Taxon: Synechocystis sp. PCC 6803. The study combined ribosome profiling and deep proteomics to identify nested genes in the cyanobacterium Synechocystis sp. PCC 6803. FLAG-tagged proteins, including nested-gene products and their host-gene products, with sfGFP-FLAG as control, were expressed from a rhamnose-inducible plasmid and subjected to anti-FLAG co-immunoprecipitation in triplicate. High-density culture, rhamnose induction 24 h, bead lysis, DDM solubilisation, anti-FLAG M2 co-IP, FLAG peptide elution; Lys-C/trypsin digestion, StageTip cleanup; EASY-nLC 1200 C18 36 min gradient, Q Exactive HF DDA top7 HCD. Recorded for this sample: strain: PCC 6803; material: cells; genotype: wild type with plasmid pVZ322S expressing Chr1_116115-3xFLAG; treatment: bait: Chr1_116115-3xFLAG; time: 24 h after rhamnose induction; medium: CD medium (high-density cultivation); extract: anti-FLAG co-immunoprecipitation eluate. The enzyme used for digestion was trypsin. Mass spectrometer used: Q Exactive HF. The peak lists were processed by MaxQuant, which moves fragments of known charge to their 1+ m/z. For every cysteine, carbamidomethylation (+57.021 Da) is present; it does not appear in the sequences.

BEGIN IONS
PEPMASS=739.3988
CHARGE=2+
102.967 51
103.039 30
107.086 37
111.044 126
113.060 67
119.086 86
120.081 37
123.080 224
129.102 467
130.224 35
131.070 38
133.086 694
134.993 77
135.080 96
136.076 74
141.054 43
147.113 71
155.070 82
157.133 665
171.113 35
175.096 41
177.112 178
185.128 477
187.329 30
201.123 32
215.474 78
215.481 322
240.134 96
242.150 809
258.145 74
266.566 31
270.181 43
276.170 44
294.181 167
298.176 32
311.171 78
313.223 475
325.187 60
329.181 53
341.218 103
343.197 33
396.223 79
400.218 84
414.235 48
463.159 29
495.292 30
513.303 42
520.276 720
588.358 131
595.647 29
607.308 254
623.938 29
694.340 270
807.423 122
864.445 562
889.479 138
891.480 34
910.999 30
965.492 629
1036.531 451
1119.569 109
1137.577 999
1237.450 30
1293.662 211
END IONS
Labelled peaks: 120.081 = Imm-F, 129.102 = y1-H2O, 147.113 = y1, 157.133 = a2, 171.113 = int LG, 185.128 = b2, 201.123 = int VT, 240.134 = int GVT-H2O, 242.150 = b3, 258.145 = int GVT, 270.181 = int LGV, 276.170 = y2-H2O, 294.181 = y2, 313.223 = a4, 329.181 = int GVTA, 341.218 = b4, 343.197 = int ATGL, 495.292 = b6-H2O, 513.303 = b6, 520.276 = y4, 607.308 = y5, 694.340 = y6, 807.423 = y7, 864.445 = y8, 965.492 = y9, 1036.531 = y10, 1119.569 = y11-H2O, 1137.577 = y11, 1293.662 = y13
Match: ALGVTATGLSSPEFK (confidence 0.99)
Modified residues: none | Calculated mass: 1476.7824 Da | Share of listed intensity explained: 71% | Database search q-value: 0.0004 | Source protein: Putative OxPP cycle protein OpcA (opcA, P73720) | Taxon: Synechocystis sp. | Precursor neutral mass: 1476.783 Da